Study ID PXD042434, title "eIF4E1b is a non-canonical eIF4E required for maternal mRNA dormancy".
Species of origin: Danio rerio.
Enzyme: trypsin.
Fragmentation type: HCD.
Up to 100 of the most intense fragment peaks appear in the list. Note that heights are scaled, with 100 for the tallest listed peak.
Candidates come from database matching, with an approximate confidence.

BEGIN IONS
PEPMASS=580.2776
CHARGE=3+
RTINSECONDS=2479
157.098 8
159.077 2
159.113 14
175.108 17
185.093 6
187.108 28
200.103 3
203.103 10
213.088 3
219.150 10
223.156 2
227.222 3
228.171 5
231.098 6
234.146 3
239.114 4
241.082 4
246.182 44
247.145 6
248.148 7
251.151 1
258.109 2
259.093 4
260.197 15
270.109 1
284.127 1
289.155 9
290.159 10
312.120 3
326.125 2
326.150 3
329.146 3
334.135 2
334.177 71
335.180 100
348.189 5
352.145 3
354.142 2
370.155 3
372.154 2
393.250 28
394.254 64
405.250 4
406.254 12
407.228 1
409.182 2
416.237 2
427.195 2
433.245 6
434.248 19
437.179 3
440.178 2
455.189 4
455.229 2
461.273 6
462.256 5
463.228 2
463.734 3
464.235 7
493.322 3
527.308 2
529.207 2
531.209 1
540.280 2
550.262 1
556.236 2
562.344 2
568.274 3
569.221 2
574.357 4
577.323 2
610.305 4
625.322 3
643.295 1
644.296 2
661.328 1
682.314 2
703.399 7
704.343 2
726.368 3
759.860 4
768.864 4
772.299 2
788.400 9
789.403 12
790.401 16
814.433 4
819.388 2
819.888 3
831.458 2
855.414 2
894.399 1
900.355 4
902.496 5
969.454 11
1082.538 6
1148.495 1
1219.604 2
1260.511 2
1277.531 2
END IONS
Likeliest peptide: TTESTHINETYSDLK [fairly confident, 90%]
Mass error: +3.0 ppm; Share of listed intensity explained: 13%; Observed mass: 1737.811 Da; Residues whose order the peaks leave open: S4-T5, S12-D13, L14-K15
Identified fragments: 260.197: y2, 462.256: y4, 625.322: y5, 726.368: y6, 855.414: y7, 969.454: y8, 1082.538: y9, 1219.604: y10, 610.305: y10(2+), 704.343: y12(2+), 768.864: y13(2+), 819.388: y14(2+), 203.103: b2, 329.146: b6(2+), 759.860: y13-H2O(2+), 185.093: b2-H2O, 175.108: a2
Looks chimeric with: EEAQEILNSK, 2+, precursor 580.79. Ions: 234.146: y2, 259.093: b2, 348.189: y3, 461.273: y4, 574.357: y5, 703.399: y6, 831.458: y7, 902.496: y8